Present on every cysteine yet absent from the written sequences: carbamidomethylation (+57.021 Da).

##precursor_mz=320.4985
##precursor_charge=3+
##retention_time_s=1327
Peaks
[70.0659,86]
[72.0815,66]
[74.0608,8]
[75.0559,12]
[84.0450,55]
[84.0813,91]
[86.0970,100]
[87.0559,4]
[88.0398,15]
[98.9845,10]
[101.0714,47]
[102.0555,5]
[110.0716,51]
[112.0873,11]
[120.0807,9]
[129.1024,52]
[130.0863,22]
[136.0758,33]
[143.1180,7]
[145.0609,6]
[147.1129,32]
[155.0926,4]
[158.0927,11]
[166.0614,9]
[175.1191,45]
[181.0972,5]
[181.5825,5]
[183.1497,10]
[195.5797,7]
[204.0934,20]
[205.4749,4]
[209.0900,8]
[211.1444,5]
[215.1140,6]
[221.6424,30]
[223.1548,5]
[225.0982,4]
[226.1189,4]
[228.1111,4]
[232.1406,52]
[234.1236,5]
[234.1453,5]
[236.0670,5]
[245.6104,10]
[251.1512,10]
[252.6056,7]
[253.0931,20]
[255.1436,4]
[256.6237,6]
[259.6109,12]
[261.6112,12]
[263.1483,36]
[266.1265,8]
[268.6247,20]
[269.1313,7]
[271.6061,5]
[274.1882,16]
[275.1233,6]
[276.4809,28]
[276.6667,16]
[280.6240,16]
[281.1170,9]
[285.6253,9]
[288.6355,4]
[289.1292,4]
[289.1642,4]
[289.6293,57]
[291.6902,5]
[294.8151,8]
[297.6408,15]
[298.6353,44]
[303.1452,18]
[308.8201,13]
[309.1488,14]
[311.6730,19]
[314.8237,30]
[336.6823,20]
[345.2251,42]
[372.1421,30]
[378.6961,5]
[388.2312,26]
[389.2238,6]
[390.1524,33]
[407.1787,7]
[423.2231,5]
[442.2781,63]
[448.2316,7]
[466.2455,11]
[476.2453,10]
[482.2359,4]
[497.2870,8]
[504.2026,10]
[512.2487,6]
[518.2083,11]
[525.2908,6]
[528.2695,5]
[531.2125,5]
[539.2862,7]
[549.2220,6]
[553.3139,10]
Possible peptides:
1. DHHQPLGR: firm, 99%
Monoisotopic mass: 958.4733 Da
Precursor error: +0.4 ppm
Protein match: 28S rRNA (cytosine(4447)-C(5))-methyltransferase (NOP2, P46087)
Protein positions: 744-751
Residues the ladder does not order: D1-H2
Ions assigned: 70.0659 immonium P; 84.0450 immonium Q-NH3; 86.0970 immonium L/I; 88.0398 a1; 101.0714 immonium Q; 110.0716 immonium H; 112.0873 immonium R-NH3; 158.0927 y1-NH3; 175.1191 y1; 195.5797 b3++; 215.1140 y2-NH3; 221.6424 y4++; 225.0982 a2; 232.1406 y2; 253.0931 b2; 259.6109 b4++; 314.8237 prec-NH3+++; 345.2251 y3; 372.1421 b3-H2O; 390.1524 b3; 442.2781 y4; 518.2083 b4; 553.3139 y5-NH3

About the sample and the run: Species of origin: Homo sapiens. The sample: material: anti-Flag immunoprecipitate from whole-cell lysate; extract: Flag affinity pull-down, SDS-PAGE gel bands. Protease used: trypsin. Measured on Q Exactive HF (HCD).